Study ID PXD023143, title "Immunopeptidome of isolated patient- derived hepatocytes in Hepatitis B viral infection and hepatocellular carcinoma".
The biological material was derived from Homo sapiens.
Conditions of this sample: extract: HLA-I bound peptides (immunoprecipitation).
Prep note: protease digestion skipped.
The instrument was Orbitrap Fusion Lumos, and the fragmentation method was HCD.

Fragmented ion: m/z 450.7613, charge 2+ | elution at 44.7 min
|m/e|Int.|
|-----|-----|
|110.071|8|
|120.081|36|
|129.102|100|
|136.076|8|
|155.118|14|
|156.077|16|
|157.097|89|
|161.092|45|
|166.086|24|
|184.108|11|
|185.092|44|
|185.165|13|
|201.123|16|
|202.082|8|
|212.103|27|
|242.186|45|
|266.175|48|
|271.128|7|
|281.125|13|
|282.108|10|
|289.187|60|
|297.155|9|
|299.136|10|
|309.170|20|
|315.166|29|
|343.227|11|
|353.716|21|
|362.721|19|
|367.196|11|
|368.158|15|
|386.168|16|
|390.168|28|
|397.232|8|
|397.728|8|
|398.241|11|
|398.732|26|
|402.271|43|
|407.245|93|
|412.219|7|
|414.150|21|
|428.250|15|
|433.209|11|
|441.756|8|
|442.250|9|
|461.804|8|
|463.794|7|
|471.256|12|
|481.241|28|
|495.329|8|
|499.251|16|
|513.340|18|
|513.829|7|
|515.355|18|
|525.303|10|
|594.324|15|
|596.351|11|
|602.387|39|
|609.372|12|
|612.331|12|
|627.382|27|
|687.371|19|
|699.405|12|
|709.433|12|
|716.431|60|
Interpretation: SPNSILKAA (confidence 99%)
Modifications: none
Chemical formula: C39H69N11O13
Calculated monoisotopic mass: 899.5076 Da
Precursor error: +0.5 ppm
Intensity explained: 62%
Cleavages seen: 7 of 8
Source protein: Dual specificity protein kinase TTK (TTK, P33981)
Taxon: Homo sapiens
Measured neutral mass: 899.508 Da
Peak annotations: 161.092 y2, 289.187 y3, 402.271 y4, 515.355 y5, 602.387 y6, 716.431 y7, 407.245 y8^2, 185.092 b2, 299.136 b3, 386.168 b4, 499.251 b5, 612.331 b6, 699.405 y7-NH3, 398.241 y8-H2O^2, 398.732 y8-NH3^2, 281.125 b3-H2O, 282.108 b3-NH3, 368.158 b4-H2O, 481.241 b5-H2O, 594.324 b6-H2O, 397.232 b8-H2O^2, 397.728 b8-NH3^2, 157.097 a2, 471.256 a5, 441.756 parent-H2O^2, 442.250 parent-NH3^2, 184.108 int. PN-CO, 201.123 int. SI, 202.082 int. NS, 212.103 int. PN, 242.186 int. LK, 297.155 int. NSI-H2O, 315.166 int. NSI, 412.219 int. PNSI, 428.250 int. NSIL, 525.303 int. PNSIL